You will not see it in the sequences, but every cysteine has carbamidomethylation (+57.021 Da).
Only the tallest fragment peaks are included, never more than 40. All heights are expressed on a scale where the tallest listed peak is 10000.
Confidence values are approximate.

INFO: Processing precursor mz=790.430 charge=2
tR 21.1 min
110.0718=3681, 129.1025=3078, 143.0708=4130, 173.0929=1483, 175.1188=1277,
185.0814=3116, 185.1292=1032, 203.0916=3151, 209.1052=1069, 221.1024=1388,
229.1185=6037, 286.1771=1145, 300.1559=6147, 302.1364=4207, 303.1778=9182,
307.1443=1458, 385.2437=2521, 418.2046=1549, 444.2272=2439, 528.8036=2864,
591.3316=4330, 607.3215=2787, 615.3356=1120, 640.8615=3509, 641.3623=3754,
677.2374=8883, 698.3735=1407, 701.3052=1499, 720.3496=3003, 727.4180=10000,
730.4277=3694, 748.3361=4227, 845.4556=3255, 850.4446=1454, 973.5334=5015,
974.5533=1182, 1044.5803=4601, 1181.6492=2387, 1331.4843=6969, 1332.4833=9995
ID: ALDVHAKDLKAN[Deamidated]GAR
How sure: 99%
Other contenders: n/a
Modified residues: deamidation on N12
Calculated mass: 1578.8478 Da
Intensity explained: 41%
Order taken from the database: A1-L2, L9-A11, G13-A14
Assigned peaks:
110.0718=3681 "Imm-H", 129.1025=3078 "?", 143.0708=4130 "?", 173.0929=1483 "?", 175.1188=1277 "y1",
185.0814=3116 "?", 185.1292=1032 "b2", 203.0916=3151 "?", 209.1052=1069 "?", 221.1024=1388 "?",
229.1185=6037 "?", 286.1771=1145 "?", 300.1559=6147 "b3", 302.1364=4207 "?", 303.1778=9182 "y3",
307.1443=1458 "?", 385.2437=2521 "?", 418.2046=1549 "y4", 444.2272=2439 "?", 528.8036=2864 "?",
591.3316=4330 "y11^2", 607.3215=2787 "b6", 615.3356=1120 "?", 640.8615=3509 "y12^2", 641.3623=3754 "y12^2 isotope",
677.2374=8883 "?", 698.3735=1407 "y13^2", 701.3052=1499 "?", 720.3496=3003 "?", 727.4180=10000 "?",
730.4277=3694 "y7", 748.3361=4227 "?", 845.4556=3255 "y8", 850.4446=1454 "b8", 973.5334=5015 "y9",
974.5533=1182 "?", 1044.5803=4601 "y10", 1181.6492=2387 "y11", 1331.4843=6969 "?", 1332.4833=9995 "?"

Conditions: Digestion of the proteins employed trypsin. Precursors were fragmented using HCD; instrument: Q Exactive HF.